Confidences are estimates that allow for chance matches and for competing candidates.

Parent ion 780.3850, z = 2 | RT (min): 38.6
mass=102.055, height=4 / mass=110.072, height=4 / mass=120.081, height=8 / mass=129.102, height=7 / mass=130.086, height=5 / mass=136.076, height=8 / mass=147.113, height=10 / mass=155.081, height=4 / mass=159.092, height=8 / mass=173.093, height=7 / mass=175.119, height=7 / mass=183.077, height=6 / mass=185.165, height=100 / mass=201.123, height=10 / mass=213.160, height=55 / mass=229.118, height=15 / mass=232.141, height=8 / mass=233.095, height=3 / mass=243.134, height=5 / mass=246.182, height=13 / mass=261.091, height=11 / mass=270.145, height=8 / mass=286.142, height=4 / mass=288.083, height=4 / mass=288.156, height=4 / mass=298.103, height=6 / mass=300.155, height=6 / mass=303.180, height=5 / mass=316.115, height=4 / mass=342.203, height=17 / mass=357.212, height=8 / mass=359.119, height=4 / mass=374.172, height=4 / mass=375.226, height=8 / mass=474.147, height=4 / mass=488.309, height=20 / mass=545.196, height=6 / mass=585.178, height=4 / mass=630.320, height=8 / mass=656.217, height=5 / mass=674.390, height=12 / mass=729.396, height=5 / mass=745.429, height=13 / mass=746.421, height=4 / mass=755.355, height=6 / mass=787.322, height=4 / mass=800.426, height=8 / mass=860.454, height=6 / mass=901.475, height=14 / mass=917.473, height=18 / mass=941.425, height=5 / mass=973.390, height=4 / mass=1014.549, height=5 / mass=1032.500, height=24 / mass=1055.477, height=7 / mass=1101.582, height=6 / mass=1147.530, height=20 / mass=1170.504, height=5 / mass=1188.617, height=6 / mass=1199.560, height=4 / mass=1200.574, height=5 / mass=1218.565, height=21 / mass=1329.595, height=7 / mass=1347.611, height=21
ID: IVEADN[+0.9840]GDAWLEVK - 0.99
PTMs: deamidation on N6
Mass error: +2.5 ppm
Intensity explained: 69%
Bond coverage: 12 of 13
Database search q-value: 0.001
What each peak is:
- immonium E, 102.06
- y1-H2O, 129.10
- y1-NH3, 130.09
- y1, 147.11
- immonium W, 159.09
- a2, 185.17
- int VE-CO, 201.12
- b2, 213.16
- int VE, 229.12
- int LE, 243.13
- y2, 246.18
- int DN[+0.9840]G, 288.08
- int EAD-H2O, 298.10
- int VEA, 300.16
- int EAD, 316.12
- b3, 342.20
- y3-H2O, 357.21
- int ADN[+0.9840]G, 359.12
- y3, 375.23
- y4, 488.31
- y5, 674.39
- y6, 745.43
- y7, 860.45
- y8, 917.47
- y9, 1032.50
- y10, 1147.53
- y11, 1218.57
- y12-H2O, 1329.60
- y12, 1347.61

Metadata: Proteolysis: trypsin. For these measurements the instrument was Q Exactive.